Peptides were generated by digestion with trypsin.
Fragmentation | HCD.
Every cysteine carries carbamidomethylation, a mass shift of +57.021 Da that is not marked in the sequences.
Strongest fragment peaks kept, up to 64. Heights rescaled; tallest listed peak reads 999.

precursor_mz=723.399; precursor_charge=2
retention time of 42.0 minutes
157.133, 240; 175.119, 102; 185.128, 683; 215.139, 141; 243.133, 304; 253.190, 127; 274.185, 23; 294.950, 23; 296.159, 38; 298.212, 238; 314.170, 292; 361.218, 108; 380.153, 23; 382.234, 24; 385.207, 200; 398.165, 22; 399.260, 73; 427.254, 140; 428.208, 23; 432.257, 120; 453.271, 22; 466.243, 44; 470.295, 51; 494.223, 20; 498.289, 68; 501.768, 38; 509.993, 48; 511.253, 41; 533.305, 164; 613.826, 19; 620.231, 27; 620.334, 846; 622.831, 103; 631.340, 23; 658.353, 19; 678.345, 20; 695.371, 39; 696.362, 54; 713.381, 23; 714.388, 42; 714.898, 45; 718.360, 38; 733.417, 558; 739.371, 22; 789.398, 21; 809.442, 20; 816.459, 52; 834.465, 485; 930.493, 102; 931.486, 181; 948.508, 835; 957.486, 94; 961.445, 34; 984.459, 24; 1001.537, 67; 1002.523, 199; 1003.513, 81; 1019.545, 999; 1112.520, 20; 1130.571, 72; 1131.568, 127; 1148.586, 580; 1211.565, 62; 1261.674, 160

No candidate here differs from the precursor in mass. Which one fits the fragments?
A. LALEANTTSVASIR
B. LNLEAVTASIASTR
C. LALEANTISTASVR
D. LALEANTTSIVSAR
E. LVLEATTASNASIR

LALEANTISTASVR, candidate C.

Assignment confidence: high, 99%
Identified fragments: 175.12 -> y1 +R, 274.19 -> y2 +V, 361.22 -> y3 +S, 432.26 -> y4 +A, 533.31 -> y5 +T, 620.33 -> y6 +S, 733.42 -> y7 +I, 834.47 -> y8 +T, 948.51 -> y9 +N, 1019.55 -> y10 +A, 1148.59 -> y11 +E, 1261.67 -> y12 +L, 631.34 -> y12^2, 185.13 -> b2 +LA, 298.21 -> b3 +L, 427.25 -> b4 +E, 498.29 -> b5 +A, 713.38 -> b7 +NT, 816.46 -> y8-H2O, 930.49 -> y9-H2O, 931.49 -> y9-NH3, 466.24 -> y9-NH3^2, 1001.54 -> y10-H2O, 1002.52 -> y10-NH3, 501.77 -> y10-NH3^2, 1130.57 -> y11-H2O, 1131.57 -> y11-NH3, 622.83 -> y12-NH3^2, 695.37 -> b7-H2O, 809.44 -> b8-NH3, 157.13 -> a2, 399.26 -> a4, 470.30 -> a5, 714.39 -> prec-H2O^2, 215.14 -> int TI, 243.13 -> int LE, 296.16 -> int ALE-H2O, 314.17 -> int ALE, 385.21 -> int ALEA